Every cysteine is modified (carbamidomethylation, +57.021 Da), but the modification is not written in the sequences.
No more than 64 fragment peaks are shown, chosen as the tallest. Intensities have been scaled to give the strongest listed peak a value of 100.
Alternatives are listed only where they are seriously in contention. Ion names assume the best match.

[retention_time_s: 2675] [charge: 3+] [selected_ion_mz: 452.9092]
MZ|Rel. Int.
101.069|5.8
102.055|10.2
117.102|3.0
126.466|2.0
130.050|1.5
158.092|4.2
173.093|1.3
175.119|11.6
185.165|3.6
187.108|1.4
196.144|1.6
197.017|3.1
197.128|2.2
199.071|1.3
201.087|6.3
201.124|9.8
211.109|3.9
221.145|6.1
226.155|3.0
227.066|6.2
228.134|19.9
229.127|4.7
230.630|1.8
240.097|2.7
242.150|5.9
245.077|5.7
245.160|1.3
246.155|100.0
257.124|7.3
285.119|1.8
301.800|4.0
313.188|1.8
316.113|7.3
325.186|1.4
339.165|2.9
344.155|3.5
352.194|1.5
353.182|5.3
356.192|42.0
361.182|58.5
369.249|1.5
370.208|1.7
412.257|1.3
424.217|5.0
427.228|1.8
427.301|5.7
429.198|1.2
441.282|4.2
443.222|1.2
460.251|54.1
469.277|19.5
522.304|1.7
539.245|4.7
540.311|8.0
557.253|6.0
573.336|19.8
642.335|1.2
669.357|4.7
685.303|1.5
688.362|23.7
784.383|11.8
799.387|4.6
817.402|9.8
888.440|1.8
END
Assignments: 101.07 [imm Q], 102.06 [imm E], 158.09 [y1-NH3+], 173.09 [internal AE-CO], 175.12 [y1+], 201.09 [internal AE], 211.11 [b2-NH3+], 227.07 [internal ED-H2O], 228.13 [b2+], 229.13 [y2-NH3+], 230.63 [y4++], 242.15 [internal QI], 245.08 [internal ED], 246.16 [y2+], 257.12 [internal QQ], 313.19 [internal QIA], 316.11 [internal AED], 339.17 [b3-NH3+], 344.16 [y3-NH3+], 356.19 [b3+], 361.18 [y3+], 370.21 [internal QQI], 429.20 [internal IAED], 441.28 [a4+], 443.22 [y4-NH3+], 460.25 [y4+], 469.28 [b4+], 522.30 [b5-H2O+], 540.31 [b5+], 573.34 [y5+], 669.36 [b6+], 688.36 [y6+], 784.38 [b7+], 799.39 [y7-H2O+], 817.40 [y7+], 888.44 [y8+]
Proposed peptide: VQQIAEDLVDAR
Confidence: 0.99
Competing matches: nothing close
Modifications: none | Precursor mass error: +0.9 ppm | Intensity explained: 85% | Cleavages seen: 10 of 11 | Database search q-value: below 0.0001 | Source protein: Nucleoprotein TPR/MLP1 domain-containing protein (SMACR_00642, A0A8S8ZY40) | Taxon: Sordaria macrospora | Order taken from the database: V1-Q2

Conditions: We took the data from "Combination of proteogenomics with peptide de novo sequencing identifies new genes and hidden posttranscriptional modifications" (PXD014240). The biological source of the sample is Sordaria macrospora. Recorded for this sample: strain: R19027 (wild type); genotype: wild type; genome: PRJNA391581; material: mycelium; time: 7 days; medium: BMM liquid medium; method: trypsin digestion, pH 8. Proteins were subjected to digestion with trypsin.